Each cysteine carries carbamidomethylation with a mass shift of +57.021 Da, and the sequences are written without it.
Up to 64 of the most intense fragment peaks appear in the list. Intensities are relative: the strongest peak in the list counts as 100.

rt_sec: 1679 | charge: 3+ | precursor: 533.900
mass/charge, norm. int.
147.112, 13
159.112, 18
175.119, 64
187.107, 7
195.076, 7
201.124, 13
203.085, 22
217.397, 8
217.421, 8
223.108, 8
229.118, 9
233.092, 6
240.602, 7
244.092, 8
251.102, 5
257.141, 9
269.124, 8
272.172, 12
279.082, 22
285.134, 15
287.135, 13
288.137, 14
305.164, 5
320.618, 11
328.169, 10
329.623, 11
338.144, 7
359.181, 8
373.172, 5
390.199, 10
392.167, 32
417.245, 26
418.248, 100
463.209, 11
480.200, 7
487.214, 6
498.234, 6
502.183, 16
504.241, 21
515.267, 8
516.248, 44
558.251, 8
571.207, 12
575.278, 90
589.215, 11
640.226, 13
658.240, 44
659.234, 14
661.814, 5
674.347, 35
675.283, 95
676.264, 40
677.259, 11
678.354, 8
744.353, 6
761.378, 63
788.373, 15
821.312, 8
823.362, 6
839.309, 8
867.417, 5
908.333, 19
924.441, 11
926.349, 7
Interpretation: HFGCSSYSVANNEK 99%
Molecular formula: C67H98N20O24S | Calculated mass: 1598.6784 Da | Intensity explained: 36% | Backbone bonds with an ion: 10 of 13 | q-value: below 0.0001 | Precursor neutral mass: 1598.678 Da
Ion assignments: 575.278 -> y5, 761.378 -> y7, 658.240 -> b6-18, 674.347 -> y6, 504.241 -> y4, 908.333 -> b8-18, 502.183 -> b4, 285.134 -> b2, 147.112 -> y1, 571.207 -> b5-18, 924.441 -> y8, 589.215 -> b5, 329.623 -> b6-18^2, 390.199 -> y3, 257.141 -> a2, 839.309 -> b7, 558.251 -> y5-17, 821.312 -> b7-18, 926.349 -> b8, 744.353 -> y7-17, 487.214 -> y4-17, 373.172 -> y3-17

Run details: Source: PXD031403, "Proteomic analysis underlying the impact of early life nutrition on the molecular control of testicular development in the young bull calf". The sample derives from Bos taurus. Sample conditions: material: testes parenchyma. Cleavage enzyme: trypsin. MS/MS on Q Exactive, fragmentation by HCD.